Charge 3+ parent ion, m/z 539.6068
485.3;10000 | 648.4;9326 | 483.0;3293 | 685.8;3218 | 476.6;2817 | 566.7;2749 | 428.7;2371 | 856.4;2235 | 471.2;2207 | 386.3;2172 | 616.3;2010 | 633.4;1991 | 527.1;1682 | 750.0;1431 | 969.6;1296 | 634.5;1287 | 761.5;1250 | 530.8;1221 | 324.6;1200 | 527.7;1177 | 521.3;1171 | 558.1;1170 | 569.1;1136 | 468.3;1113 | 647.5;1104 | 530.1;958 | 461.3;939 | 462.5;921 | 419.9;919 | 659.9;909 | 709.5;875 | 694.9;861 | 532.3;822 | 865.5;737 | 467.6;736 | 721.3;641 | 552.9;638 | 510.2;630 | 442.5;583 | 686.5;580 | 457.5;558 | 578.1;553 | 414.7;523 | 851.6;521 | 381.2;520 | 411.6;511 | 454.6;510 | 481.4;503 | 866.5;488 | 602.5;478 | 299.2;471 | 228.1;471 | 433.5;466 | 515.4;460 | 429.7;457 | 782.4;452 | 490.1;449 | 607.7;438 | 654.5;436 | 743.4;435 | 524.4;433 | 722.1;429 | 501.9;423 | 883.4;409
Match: LSHDQQFLYVSNR(+10.01) - 0.99
PTMs: a heavy SILAC label on R13 | Formula: C65[13C]6H107N17[15N]4O22 | Calculated mass: 1615.7982 Da | Mass error: +0.2 ppm | Cleavages seen: 5 of 12 | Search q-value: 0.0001 | Species: Staphylococcus aureus | Measured neutral mass: 1615.799 Da | Order not fixed by the main ion series: L1-F7, N12-R13
Peak labels: 299.2 y2 | 381.2 y6++ | 386.3 y3 | 419.9 b7-H2O++ | 428.7 b7++ | 468.3 y4-NH3 | 485.3 y4 or b8++ | 558.1 b9-H2O++ | 566.7 b9++ | 616.3 b10++ | 648.4 y5 | 659.9 b11++ | 761.5 y6 | 856.4 b7 | 969.6 b8

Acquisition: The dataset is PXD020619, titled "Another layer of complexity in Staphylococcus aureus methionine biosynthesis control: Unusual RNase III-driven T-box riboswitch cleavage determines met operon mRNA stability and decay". The sample material stems from Staphylococcus aureus subsp. aureus str. Newman. Digestion protease: trypsin. MS2 fragmentation method: CID. Fragments were measured at unit resolution, so match them within 0.5 m/z.